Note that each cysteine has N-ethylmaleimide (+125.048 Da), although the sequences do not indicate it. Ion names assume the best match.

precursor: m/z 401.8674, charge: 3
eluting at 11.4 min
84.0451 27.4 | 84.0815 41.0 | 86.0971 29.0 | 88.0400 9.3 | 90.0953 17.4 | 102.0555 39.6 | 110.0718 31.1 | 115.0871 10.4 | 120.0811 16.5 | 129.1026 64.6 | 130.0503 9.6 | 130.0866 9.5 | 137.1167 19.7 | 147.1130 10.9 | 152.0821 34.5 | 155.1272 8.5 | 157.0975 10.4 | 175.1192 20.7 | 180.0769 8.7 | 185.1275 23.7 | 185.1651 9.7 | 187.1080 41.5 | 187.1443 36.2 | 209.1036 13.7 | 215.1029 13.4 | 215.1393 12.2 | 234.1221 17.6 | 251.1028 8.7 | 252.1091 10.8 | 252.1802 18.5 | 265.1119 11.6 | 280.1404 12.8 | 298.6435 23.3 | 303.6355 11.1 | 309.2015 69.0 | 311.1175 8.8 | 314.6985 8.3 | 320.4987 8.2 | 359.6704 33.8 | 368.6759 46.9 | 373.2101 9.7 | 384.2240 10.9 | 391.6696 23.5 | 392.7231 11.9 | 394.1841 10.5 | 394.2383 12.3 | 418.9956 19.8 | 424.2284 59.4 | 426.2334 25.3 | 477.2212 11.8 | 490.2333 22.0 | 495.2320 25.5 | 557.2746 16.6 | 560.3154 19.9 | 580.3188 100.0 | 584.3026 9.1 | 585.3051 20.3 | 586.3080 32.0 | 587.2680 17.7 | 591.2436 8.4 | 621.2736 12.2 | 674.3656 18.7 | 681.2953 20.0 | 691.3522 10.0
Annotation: [(155.1272, "y1"), (252.1802, "y2"), (309.2015, "y3"), (424.2284, "y4"), (580.3188, "y6"), (280.1404, "b3"), (394.1841, "b4"), (495.2320, "b5"), (681.2953, "b7"), (137.1167, "y1-H2O"), (691.3522, "y7-H2O"), (477.2212, "b5-H2O"), (303.6355, "b6-H2O 2+"), (115.0871, "a2"), (84.0451, "E-H2O immonium"), (88.0400, "D immonium"), (102.0555, "E immonium"), (110.0718, "H immonium")]
Leading candidate: AAHNTEGVDGPK[Label:13C(6)15N(2)]
Match confidence: 99%
Modifications: a heavy SILAC label on K12
Chemical formula: C43[13C]6H78N14[15N]2O19
Theoretical neutral mass: 1202.5771 Da
Precursor mass error: +2.7 ppm
Share of listed intensity explained: 36%
Source protein: LD14179p (Dmel\CG17249, Q9W0B6)
Location: 242-253
Precursor neutral mass: 1202.580 Da

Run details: Source organism: Drosophila melanogaster. Sample conditions: strain: S2R+; material: cells; silac mix: Hakai knockdown (heavy) vs lacZ control knockdown (light), forward. Digestion enzyme: trypsin. These are HCD spectra acquired on Q Exactive Plus.